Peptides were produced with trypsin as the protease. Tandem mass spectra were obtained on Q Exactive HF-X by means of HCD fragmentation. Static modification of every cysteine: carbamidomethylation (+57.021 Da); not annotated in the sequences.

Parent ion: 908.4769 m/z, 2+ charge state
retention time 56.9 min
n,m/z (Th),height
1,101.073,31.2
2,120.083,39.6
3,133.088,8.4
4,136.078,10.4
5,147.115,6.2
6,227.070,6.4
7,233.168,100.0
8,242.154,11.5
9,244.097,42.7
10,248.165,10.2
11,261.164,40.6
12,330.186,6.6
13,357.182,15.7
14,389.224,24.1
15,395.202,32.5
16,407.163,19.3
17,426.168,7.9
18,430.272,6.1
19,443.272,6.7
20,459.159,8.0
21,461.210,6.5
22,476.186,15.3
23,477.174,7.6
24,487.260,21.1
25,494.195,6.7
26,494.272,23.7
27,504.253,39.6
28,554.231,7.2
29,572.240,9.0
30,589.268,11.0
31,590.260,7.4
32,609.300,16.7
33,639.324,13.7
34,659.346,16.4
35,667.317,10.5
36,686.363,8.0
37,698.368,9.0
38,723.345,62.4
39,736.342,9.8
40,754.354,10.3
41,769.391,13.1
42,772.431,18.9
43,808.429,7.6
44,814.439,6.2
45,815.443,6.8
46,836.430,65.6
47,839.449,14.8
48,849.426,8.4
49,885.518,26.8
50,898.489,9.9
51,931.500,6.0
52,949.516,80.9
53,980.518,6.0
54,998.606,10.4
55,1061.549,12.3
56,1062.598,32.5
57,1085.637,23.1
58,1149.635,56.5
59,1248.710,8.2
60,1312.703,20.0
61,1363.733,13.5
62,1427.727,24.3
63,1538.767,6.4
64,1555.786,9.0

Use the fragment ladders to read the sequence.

The uncharged mass of the precursor at m/z 908.4769 (2+) is 1814.939 Da.

The y series goes from the C-terminus, and its starting value is water plus a proton (19.018):
y1 147.115: +128.097 = K
y2 248.165: +101.050 = T
y3 395.202: +147.037 = M(+15.99)
y4 494.272: +99.070 = V
y5 609.300: +115.028 = D
y6 723.345: +114.045 = N
y7 836.430: +113.085 = L/I
y8 949.516: +113.086 = L/I
y9 1062.598: +113.082 = L/I
y10 1149.635: +87.037 = S
y11 1312.703: +163.068 = Y
y12 1427.727: +115.024 = D
y13 1555.786: +128.059 = Q
From the final y ion to the full peptide (MH+): 260.16 = perhaps F + L/I (order unknown)

The b-ion series, read from the N-terminus, with a start of 1.007 (one proton):
b2 261.164: +260.157 = perhaps F + L/I (order unknown)
b3 389.224: +128.060 = Q
b4 504.253: +115.029 = D
b5 667.317: +163.064 = Y
b6 754.354: +87.037 = S
b8 980.518: +226.164 = tentatively L/I + L/I

Putting the steps together: <gap 260.157>QDYSLLLNDVM(ox)TK. This is not a full sequence. L = Leu or Ile.

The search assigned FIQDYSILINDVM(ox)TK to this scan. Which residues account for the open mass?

Gap 260.157 -> FI (260.152)
Peptide mass: 1814.912 Da (calculated).

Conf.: 99%
Fragment ions:
101.073 Imm-Q
120.083 Imm-F
136.078 Imm-Y
147.115 y1+
233.168 a2+
242.154 int. IQ
244.097 int. QD
248.165 y2+
261.164 b2+
357.182 int. IQD
389.224 b3+
395.202 y3+
407.163 int. QDY
430.272 y4-CH4SO+
476.186 int. NDVM(ox)
494.195 int. QDYS
494.272 y4+
504.253 b4+
609.300 y5+
639.324 a5+
659.346 y6-CH4SO+
667.317 b5+
723.345 y6+
736.342 b6-H2O+
754.354 b6+
769.391 y13-H2O++
772.431 y7-CH4SO+
836.430 y7+
849.426 b7-H2O+
885.518 y8-CH4SO+
931.500 y8-H2O+
949.516 y8+
980.518 b8+
998.606 y9-CH4SO+
1062.598 y9+
1085.637 y10-CH4SO+
1149.635 y10+
1248.710 y11-CH4SO+
1312.703 y11+
1363.733 y12-CH4SO+
1427.727 y12+
1538.767 y13-NH3+
1555.786 y13+